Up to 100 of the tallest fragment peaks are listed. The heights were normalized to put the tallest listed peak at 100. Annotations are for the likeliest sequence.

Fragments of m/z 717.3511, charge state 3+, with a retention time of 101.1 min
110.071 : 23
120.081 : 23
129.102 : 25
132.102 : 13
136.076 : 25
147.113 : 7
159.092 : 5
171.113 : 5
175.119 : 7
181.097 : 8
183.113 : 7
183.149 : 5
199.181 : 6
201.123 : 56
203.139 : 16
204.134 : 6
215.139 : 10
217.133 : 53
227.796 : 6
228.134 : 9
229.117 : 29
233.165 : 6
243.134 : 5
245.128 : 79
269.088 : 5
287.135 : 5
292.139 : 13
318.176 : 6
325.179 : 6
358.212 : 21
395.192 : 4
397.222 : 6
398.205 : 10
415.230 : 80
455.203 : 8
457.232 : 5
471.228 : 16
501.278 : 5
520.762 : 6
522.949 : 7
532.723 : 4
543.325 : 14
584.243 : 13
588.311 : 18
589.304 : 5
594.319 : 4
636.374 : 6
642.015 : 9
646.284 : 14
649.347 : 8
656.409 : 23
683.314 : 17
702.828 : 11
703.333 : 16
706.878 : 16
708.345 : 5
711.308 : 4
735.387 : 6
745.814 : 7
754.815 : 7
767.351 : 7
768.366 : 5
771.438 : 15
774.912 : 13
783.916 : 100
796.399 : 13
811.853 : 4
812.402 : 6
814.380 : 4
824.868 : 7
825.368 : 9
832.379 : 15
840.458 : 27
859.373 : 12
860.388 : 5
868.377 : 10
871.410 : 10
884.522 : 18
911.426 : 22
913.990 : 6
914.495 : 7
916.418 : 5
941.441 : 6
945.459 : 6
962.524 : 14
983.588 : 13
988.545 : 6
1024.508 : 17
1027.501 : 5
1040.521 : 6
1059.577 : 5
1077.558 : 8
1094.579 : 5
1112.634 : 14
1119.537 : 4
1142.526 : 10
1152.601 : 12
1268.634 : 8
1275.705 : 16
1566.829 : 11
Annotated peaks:
ion	m/z
imm. H	110.071
y1	132.102
y2	203.139
b2	228.134
b13++	646.284
b14++	702.828
b14++ iso1	703.333
b15++	767.351
b16++	824.868
b16++ iso1	825.368
b17-H2O++	859.373
b17++	868.377
b8-H2O	916.418
Proposed peptide: LNPHKDNDGGAGDLEDSLVAL
Estimated probability: 90%
Elemental formula: C90H144N26O35 | Precursor mass error: +1.3 ppm | Bond coverage: 8 of 20 | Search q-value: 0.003 | Taxon: Mus musculus | Order taken from the database: L1-N2, P3-D13, L18-V19
Likely co-fragmented peptide: VEPFLPGHYEVLDLKPNGK (3+), giving y1 147.113, y2 204.134, b2 229.117, y3 318.176, y4 415.230, y5 543.325, y6 656.409, y7 771.438, y8 884.522, y9 983.588, b9 1040.521, y10 1112.634, b11 1268.634, y14 1566.829

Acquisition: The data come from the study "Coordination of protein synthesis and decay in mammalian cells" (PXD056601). Derived from Mus musculus. Digest: trypsin. Mass spectrometer Orbitrap Exploris 480, fragmentation HCD.